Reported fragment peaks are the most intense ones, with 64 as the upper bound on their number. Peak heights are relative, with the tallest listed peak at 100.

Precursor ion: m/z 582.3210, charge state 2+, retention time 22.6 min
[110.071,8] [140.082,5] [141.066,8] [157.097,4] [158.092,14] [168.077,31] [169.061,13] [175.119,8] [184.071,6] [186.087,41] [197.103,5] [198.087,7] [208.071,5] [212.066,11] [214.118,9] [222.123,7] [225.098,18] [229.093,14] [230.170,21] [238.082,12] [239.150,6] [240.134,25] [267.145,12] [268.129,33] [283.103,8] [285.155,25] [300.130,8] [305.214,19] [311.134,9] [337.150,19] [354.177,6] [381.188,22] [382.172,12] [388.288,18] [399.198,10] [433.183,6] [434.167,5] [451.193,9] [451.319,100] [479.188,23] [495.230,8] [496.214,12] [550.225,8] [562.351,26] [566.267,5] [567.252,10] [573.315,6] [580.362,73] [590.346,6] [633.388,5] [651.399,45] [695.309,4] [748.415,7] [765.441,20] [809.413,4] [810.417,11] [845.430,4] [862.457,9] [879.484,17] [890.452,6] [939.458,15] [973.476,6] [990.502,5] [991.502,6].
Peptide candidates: {"QGVNNAEK[TMTpro]": "99%"}
Formula: C42[13C]7H83N13[15N]2O17; Theoretical neutral mass: 1162.6267 Da; Explained intensity: 65%; Source protein: Glutaminase kidney isoform, mitochondrial (Gls, D3Z7P3); Location: 352-359; Protein's organism: Mus musculus; Order not fixed by the main ion series: Q1-G2
Fragment assignments:
int(GV): 157.097
a2: 158.092
b2-H2O: 168.077
b2-NH3: 169.061
b2: 186.087
int(VN): 214.118
int(NN): 229.093
b3-H2O: 267.145
b3-NH3: 268.129
b3: 285.155
int(NNA): 300.130
tag ion: 305.214
b4-H2O: 381.188
b4-NH3: 382.172
b4: 399.198
y1: 451.319
b5-H2O: 495.230
b5-NH3: 496.214
y2-H2O: 562.351
b6-H2O: 566.267
b6-NH3: 567.252
parent-H2O++: 573.315
y2: 580.362
y3-H2O: 633.388
y3: 651.399
b7-H2O: 695.309
y4-NH3: 748.415
y4: 765.441
y5-NH3: 862.457
y5: 879.484

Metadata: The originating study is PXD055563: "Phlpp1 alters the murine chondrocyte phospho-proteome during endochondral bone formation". Organism(s): Mus musculus. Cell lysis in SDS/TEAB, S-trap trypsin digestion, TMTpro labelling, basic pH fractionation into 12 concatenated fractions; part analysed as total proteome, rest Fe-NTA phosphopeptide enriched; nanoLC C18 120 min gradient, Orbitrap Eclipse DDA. Sample details: material: chondrocytes; extract: total protein (unenriched); fraction: 09. Proteolysis was carried out with trypsin.